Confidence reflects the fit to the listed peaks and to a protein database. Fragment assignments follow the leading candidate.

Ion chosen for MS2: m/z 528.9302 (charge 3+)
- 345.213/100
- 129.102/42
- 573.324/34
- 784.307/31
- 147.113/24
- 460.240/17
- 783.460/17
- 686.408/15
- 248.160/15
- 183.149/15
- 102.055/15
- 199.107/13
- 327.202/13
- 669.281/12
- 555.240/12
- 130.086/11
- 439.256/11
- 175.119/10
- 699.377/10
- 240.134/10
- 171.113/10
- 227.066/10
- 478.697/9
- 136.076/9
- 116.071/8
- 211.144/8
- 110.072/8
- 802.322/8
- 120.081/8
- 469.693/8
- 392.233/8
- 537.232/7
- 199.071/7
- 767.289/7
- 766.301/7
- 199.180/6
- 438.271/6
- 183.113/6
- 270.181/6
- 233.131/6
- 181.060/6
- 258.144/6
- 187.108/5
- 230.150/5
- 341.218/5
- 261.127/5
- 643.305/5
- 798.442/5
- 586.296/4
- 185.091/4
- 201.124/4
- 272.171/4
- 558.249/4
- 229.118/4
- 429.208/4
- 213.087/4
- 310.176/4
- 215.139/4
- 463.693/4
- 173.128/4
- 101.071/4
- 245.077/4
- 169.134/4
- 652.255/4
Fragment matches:
147.113  y1 +K
248.160  y2 +T
345.213  y3 +P
460.240  y4 +D
573.324  y5 +L
686.408  y6 +L
783.460  y7 +P
392.233  y7^2
245.077  b2 +ED
802.322  b7
129.102  y1-18
130.086  y1-17
230.150  y2-18
116.071  y2-17^2
327.202  y3-18
227.066  b2-18
555.240  b5-18
669.281  b6-18
784.307  b7-18
102.055  a1
171.113  int. PT-28
183.149  int. PL-28
185.091  int. DP-28
199.107  int. PT
201.124  int. LD-28
211.144  int. PL
213.087  int. DP
229.118  int. LD
240.134  int. EK-18
258.144  int. EK
429.208  int. KAND
439.256  int. DPLL
Putative IDs:
#1 EDEKANDPLLDPTK [very strong]
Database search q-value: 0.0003 | Protein match: Eukaryotic translation initiation factor 3 subunit G-1 (eIF3g1, Q9W4X7) | Protein positions: 104-117 | Organism: Drosophila melanogaster | Stretches of unproven order: E1-D2, E3-D7

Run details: In terms of species, the sample is from Drosophila melanogaster. The sample was digested using trypsin. Precursors were fragmented using HCD; instrument: Q Exactive.